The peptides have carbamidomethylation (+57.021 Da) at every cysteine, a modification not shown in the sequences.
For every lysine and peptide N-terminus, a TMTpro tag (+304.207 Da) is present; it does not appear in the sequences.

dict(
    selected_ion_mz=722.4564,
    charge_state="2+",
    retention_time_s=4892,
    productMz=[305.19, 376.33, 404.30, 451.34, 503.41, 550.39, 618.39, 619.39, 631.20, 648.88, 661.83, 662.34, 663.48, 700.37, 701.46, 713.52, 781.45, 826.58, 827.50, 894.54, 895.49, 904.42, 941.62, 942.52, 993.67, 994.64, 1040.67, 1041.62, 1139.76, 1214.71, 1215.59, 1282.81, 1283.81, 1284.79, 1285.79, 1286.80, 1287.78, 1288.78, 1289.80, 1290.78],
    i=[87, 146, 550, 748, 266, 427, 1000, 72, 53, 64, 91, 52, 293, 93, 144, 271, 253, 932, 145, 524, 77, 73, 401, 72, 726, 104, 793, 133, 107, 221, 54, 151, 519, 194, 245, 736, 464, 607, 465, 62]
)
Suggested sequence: VVDYLVK (very high)
Chemical formula: C56[13C]14H116N10[15N]4O17
Precursor error: -0.8 ppm
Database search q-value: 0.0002
Source protein: Chaperone protein DnaK (dnaK, A0ABY3WCL9)
Position in protein: 206-212
Observed mass: 1442.898 Da
Residues whose order the peaks leave open: none
Ions assigned: 376.33 (a1); 404.30 (b1); 451.34 (y1); 503.41 (b2); 550.39 (y2); 618.39 (b3); 619.39 (b3 13C); 663.48 (y3); 713.52 (p-H2O²⁺); 781.45 (b4); 826.58 (y4); 827.50 (y4 13C); 894.54 (b5); 895.49 (b5 13C); 941.62 (y5); 942.52 (y5 13C); 993.67 (b6); 994.64 (b6 13C); 1040.67 (y6); 1041.62 (y6 13C)

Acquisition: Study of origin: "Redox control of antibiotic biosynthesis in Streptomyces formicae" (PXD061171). Source organism: Streptomyces formicae. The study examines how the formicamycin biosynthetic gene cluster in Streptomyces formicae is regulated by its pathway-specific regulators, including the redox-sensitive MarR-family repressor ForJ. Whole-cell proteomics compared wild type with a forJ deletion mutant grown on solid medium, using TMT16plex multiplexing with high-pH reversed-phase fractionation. Experimental condition: material: whole-cell biomass; medium: SFM agar; time: 5 days growth. Peptides were produced with trypsin as the protease. Tandem mass spectra were obtained on Orbitrap Eclipse by means of CID fragmentation. Fragment m/z values are accurate only to about 0.5.